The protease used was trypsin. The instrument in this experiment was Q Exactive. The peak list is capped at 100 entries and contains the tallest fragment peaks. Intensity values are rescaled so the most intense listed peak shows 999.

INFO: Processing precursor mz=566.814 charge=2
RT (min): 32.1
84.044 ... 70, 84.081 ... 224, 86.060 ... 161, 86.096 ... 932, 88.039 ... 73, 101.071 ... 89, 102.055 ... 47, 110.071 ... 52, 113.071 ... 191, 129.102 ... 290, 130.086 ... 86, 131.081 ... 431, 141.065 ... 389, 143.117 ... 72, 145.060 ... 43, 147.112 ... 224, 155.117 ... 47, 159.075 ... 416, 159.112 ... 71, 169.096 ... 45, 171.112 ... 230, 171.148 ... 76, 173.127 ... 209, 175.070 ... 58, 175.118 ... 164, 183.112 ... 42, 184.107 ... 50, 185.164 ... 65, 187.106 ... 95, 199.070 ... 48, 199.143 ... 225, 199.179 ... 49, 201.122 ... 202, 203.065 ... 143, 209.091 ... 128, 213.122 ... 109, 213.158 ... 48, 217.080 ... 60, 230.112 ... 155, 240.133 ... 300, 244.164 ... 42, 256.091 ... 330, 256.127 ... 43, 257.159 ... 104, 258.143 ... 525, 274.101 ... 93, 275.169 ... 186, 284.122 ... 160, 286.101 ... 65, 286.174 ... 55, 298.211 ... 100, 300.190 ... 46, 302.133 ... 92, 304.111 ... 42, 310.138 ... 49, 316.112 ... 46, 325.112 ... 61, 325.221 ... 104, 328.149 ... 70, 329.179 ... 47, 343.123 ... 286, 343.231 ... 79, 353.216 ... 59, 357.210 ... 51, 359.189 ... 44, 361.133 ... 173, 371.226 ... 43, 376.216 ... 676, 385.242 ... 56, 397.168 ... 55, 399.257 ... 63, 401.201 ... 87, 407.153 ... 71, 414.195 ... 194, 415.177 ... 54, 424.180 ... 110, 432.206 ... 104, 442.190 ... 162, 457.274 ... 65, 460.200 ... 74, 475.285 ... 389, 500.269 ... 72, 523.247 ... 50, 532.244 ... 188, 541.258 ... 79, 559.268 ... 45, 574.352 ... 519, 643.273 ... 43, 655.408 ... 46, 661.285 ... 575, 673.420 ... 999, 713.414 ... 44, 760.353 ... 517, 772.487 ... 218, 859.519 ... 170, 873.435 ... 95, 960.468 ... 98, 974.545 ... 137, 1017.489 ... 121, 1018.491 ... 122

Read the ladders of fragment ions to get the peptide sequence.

The precursor m/z of 566.814 at charge 2+ translates to a neutral mass of 1131.613 Da.

y series, reading in from the C-terminus, initial value water plus a proton (19.018):
y1 147.112: +128.094 = K
y2 275.169: +128.057 = Q
y3 376.216: +101.047 = T
y4 475.285: +99.069 = V
y5 574.352: +99.067 = V
y6 673.420: +99.068 = V
y7 772.487: +99.067 = V
y8 859.519: +87.032 = S
y9 974.545: +115.026 = D
Whole peptide (MH+) minus the last y ion: 158.08 = perhaps A + S, or G + T (order unknown)

b ladder (N-terminus first), start = proton (1.007):
b2 159.075: +158.068 = perhaps A + S, or G + T (order unknown)
b3 274.101: +115.026 = D
b4 361.133: +87.032 = S
b5 460.200: +99.067 = V
b6 559.268: +99.068 = V

These singly charged ions give only part of the sequence: [158.068]DSVVVVTQK.

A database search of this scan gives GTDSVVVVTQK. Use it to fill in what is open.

158.068 Da is GT, whose residues add up to 158.069.
Total: 1131.614 Da calculated, 1131.613 Da from the precursor.

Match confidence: firm, 99%
Explained peaks:
  673.420 y6
  376.216 y3
  258.143 y2-NH3
  574.352 y5
  131.081 a2
  159.075 b2
  141.065 b2-H2O
  475.285 y4
  256.091 b3-H2O
  129.102 y1-H2O
  343.123 b4-H2O
  199.143 VV internal
  84.081 K-NH3 immonium
  147.112 y1
  772.487 y7
  173.127 VT-CO internal
  201.122 VT internal
  275.169 y2
  361.133 b4
  859.519 y8
  442.190 b5-H2O
  284.122 DSV-H2O internal
  230.112 TQ internal
  203.065 DS internal
  974.545 y9
  257.159 y2-H2O
  432.206 a5
  298.211 VVV internal
  187.106 SV internal
  274.101 b3
  302.133 DSV internal
  101.071 Q immonium
  401.201 DSVV internal
  130.086 y1-NH3
  541.258 b6-H2O
  171.148 VV-CO internal
  460.200 b5
  88.039 D immonium
  159.112 SV-CO internal
  84.044 Q-NH3 immonium
  286.101 TDS-H2O internal
  457.274 y4-H2O
  399.257 VVVT internal
  217.080 TD internal
  175.070 DS-CO internal
  385.242 SVVV internal
  286.174 SVV internal
  199.070 TD-H2O internal
  329.179 VTQ internal
  300.190 VVT internal
  655.408 y6-H2O
  169.096 SV-H2O internal
  559.268 b6
  359.189 y3-NH3
  304.111 TDS internal
  183.112 VT-H2O internal